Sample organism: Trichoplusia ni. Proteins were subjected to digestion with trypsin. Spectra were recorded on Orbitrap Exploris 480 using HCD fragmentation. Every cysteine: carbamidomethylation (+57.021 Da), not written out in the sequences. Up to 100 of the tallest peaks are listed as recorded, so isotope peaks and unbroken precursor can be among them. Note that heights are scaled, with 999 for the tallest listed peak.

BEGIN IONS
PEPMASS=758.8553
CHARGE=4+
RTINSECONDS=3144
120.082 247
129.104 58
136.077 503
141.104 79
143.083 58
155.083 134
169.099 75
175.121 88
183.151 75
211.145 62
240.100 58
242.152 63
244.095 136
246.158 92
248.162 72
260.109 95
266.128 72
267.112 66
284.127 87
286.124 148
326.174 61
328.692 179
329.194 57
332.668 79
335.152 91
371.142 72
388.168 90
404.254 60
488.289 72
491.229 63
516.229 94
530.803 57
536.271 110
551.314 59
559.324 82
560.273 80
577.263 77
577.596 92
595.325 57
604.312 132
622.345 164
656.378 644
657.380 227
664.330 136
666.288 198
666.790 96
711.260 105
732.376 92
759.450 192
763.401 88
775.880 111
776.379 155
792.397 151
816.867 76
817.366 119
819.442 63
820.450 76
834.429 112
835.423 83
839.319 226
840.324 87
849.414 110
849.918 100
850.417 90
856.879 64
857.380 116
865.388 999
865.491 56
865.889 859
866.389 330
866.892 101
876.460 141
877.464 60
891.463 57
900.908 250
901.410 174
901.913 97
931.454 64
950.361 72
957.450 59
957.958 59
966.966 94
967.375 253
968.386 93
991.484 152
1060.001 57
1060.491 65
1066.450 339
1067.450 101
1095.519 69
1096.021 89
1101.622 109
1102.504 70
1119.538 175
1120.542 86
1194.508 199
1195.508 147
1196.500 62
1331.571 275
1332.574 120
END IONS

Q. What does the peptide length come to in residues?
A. The peptide is 27 residues long.

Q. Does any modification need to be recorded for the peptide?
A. Modifications to report: none.

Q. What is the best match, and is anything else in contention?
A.
* GTGFQIQMQQLAPGMIHQVQGACSECR (confidence 0.99)

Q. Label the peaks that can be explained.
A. 120.082 (imm F); 141.104 (AP-CO internal); 155.083 (PG internal); 169.099 (AP internal); 175.121 (y1); 242.152 (QI internal); 260.109 (QM internal); 266.128 (HQ internal); 267.112 (y4-H2O++); 286.124 (PGM internal); 335.152 (y2); 388.168 (QMQ internal); 491.229 (b5); 516.229 (QMQQ internal); 536.271 (PGMIH internal); 577.263 (y15+++); 577.596 (y15+++ isotope); 604.312 (b6); 664.330 (PGMIHQ internal); 666.288 (y11++); 666.790 (y11++ isotope); 711.260 (y5); 732.376 (b7); 816.867 (y14++); 817.366 (y14++ isotope); 839.319 (y7); 840.324 (y7 isotope); 856.879 (y15-NH3++); 857.380 (y15-NH3++ isotope); 865.388 (y15++); 865.889 (y15++ isotope); 866.389 (y15++ 2nd isotope); 866.892 (y15++ 3rd isotope); 900.908 (y16++); 901.410 (y16++ isotope); 901.913 (y16++ 2nd isotope); 950.361 (y8-NH3); 957.450 (y17++); 957.958 (y17++ isotope); 967.375 (y8); 968.386 (y8 isotope); 991.484 (b9); 1066.450 (y9); 1067.450 (y9 isotope); 1102.504 (b10-NH3); 1119.538 (b10); 1120.542 (b10 isotope); 1194.508 (y10); 1195.508 (y10 isotope); 1331.571 (y11); 1332.574 (y11 isotope)

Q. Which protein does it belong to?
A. DnaJ homolog subfamily A member 1 (LOC113500490, A0A7E5W8U8), residues 161 to 187.

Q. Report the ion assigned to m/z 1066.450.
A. m/z: 1066.450 | Ion: y9 | Description: the last 9 residues (VQGACSECR), charge 1+